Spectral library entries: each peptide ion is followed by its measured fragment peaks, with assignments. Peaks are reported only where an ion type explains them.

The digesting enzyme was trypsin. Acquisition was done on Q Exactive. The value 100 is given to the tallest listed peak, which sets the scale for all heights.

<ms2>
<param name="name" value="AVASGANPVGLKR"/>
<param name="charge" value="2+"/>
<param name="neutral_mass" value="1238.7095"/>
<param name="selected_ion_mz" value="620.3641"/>
<mz_values>1069.61 998.57 911.54 783.48 669.44 535.31 499.79 473.32 329.18 216.10 175.12 171.11 159.08 158.09 143.12</mz_values>
<intensity_values>69 47 30 26 60 8 11 13 7 7 100 63 11 13 78</intensity_values>
<ann>"y11+" "y10+" "y9+" "y7+" "y6+" "y11++" "y10++" "y4+" "b4+" "ASG internal" "y1+" "b2+" "AS internal" "y1-NH3+" "a2+"</ann>
</ms2>
Reliability: 99%

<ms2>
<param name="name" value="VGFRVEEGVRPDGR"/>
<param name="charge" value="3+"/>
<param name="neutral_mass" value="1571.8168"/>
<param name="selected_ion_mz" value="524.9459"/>
<mz_values>817.41 728.87 688.37 671.35 557.29 519.27 444.22 443.23 378.71 347.17 232.14 175.12</mz_values>
<intensity_values>14 21 18 44 12 17 20 15 27 10 56 100</intensity_values>
<ann>"b7+" "y13-NH3++" "b6+" "b12++" "y10++" "precursor-NH3+++" "y4+" "y8++" "y7++" "y3+" "y2+" "y1+"</ann>
</ms2>
Reliability: 99%

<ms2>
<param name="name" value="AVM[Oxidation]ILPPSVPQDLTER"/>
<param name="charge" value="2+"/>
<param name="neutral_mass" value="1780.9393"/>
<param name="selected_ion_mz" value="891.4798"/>
<mz_values>1464.81 1351.72 1238.64 1221.62 1220.63 1141.58 1044.53 957.50 858.43 619.82 571.30 544.32 518.29 516.32 480.32 431.23 403.24 381.21 374.21 360.19 318.15 261.13 254.15 247.11 233.13 197.13 175.12 171.11 143.12</mz_values>
<intensity_values>2 5 100 6 5 7 6 1 11 16 1 5 9 5 3 29 6 2 6 1 60 6 2 2 5 2 5 4 2</intensity_values>
<ann>"y13+" "y12+" "y11+" "y11-NH3+" "y11-H2O+" "y10+" "y9+" "y8+" "y7+" "y11++" "y10++" "b5+" "y4+" "a5+" "b5-CH4SO+" "b4+" "a4+" "PPSV internal" "M[Oxidation]IL internal" "VM[Oxidation]I internal" "b3+" "M[Oxidation]I internal" "b3-CH4SO+" "VM[Oxidation] internal" "M[Oxidation]I-CO internal" "VP internal" "y1+" "b2+" "a2+"</ann>
</ms2>
Reliability: 99%

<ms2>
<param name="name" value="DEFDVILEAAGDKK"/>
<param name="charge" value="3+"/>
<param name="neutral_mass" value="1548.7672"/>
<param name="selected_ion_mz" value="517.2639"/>
<mz_values>1043.61 944.54 831.46 813.45 718.37 700.36 606.24 589.33 507.17 489.16 475.26 472.77 447.26 416.23 362.17 328.19 315.13 275.21 263.10 245.08 243.13 235.11 217.08 215.14 215.10 187.11 147.11</mz_values>
<intensity_values>8 37 72 4 46 10 10 40 12 7 7 6 24 10 35 11 3 34 36 44 10 13 100 9 14 22 16</intensity_values>
<ann>"y10+" "y9+" "y8+" "y8-H2O+" "y7+" "y7-H2O+" "b5+" "y6+" "b4+" "b4-H2O+" "FDVI internal" "y9++" "y4+" "y8++" "FDV internal" "DVI internal" "AAGD internal" "y2+" "FD internal" "b2+" "LE internal" "FD-CO internal" "a2+" "LE-CO internal" "DV internal" "y3-NH3++" "y1+"</ann>
</ms2>
Reliability: 99%